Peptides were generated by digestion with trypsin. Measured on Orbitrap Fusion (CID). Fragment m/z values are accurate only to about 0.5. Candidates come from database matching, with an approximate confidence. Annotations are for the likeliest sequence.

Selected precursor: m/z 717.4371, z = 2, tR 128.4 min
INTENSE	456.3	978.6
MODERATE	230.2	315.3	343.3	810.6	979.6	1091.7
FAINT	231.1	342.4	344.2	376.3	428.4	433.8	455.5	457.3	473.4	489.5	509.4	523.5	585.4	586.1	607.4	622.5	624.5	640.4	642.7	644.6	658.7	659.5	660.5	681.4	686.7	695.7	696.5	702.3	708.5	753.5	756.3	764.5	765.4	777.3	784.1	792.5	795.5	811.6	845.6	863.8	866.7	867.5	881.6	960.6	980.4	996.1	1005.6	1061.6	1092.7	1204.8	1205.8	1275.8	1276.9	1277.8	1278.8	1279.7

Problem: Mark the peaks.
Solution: 315.3 a1, 343.3 b1, 428.4 a2, 456.3 b2, 457.3 b2 iso1, 509.4 y5-H2O, 607.4 y6-NH3, 622.5 b4-H2O, 624.5 y6, 640.4 b4, 681.4 y7, 708.5 p-H2O++, 753.5 b5, 792.5 b6-H2O, 810.6 b6, 811.6 b6 iso1, 881.6 y9, 960.6 y10-H2O, 978.6 y10, 979.6 y10 iso1, 1061.6 b9, 1091.7 y11, 1092.7 y11 iso1

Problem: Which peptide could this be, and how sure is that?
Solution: (tmt)-LLPSLGPPGPTR
Conf.: 99%

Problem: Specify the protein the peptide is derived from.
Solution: Low-density lipoprotein receptor-related protein 10 (LRP10, Q7Z4F1), residues 662 to 673.